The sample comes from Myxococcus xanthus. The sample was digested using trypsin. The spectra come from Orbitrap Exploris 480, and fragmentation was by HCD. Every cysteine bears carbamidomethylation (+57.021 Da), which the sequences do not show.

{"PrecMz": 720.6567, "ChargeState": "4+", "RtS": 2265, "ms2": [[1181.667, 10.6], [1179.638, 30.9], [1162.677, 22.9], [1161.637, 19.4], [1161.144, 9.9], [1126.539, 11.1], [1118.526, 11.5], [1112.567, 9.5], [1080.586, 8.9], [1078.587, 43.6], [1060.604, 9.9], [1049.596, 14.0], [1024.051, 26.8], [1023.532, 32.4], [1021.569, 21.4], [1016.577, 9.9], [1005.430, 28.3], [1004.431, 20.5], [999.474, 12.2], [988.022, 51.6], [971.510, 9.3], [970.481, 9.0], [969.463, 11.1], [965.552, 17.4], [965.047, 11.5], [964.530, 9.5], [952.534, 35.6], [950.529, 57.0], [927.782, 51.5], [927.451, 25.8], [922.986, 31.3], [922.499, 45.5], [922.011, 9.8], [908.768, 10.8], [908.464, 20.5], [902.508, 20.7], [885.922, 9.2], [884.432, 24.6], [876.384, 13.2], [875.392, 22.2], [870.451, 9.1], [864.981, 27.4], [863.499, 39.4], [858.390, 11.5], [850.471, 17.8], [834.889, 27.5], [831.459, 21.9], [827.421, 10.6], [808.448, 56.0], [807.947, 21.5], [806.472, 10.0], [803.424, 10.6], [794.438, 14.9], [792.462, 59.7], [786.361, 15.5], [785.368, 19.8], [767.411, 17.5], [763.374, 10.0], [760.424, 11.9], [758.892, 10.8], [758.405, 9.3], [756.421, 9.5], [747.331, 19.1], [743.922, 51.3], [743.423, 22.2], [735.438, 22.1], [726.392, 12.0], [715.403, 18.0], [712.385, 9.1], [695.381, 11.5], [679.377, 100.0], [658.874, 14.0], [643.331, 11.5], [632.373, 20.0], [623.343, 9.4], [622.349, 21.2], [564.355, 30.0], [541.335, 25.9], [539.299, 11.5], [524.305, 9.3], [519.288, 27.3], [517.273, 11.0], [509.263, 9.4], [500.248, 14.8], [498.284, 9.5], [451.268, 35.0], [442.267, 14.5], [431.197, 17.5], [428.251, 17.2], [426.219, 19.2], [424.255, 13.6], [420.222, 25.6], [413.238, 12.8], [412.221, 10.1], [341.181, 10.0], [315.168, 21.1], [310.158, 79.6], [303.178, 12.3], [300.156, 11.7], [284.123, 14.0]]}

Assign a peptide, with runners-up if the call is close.
LLSQVPDKAPIIAK[+226.0776]TGASALDIYLR (90%)

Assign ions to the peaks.
  300.16 int(ALD)
  315.17 int(SQV)
  341.18 int(PDK)
  412.22 int(SQVP)
  413.24 int(ALDI)
  424.26 b4-H2O
  428.25 int(LSQV)
  442.27 b4
  451.27 y3
  524.31 b5-NH3
  539.30 int(IAK[+226.0776])
  541.34 b5
  564.36 y4
  679.38 y5
  758.41 y12-H2O++
  758.89 y12-NH3++
  767.41 y12++
  792.46 y6
  850.47 y14-H2O++
  863.50 y7
  902.51 b24+++
  950.53 y8
  952.53 b9
  964.53 y16++
  965.55 b17++
  1021.57 y9
  1049.60 b10
  1078.59 y10
  1161.14 y20-H2O++
  1161.64 y11-H2O
  1162.68 b11
  1179.64 y11

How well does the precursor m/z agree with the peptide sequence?
Theoretical m/z = 720.6570, thus error = -0.5 ppm.

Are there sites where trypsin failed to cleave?
1 altogether: after K8.

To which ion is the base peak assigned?
At m/z 679.377: y5, corresponding to the last 5 residues (DIYLR), charge 1+.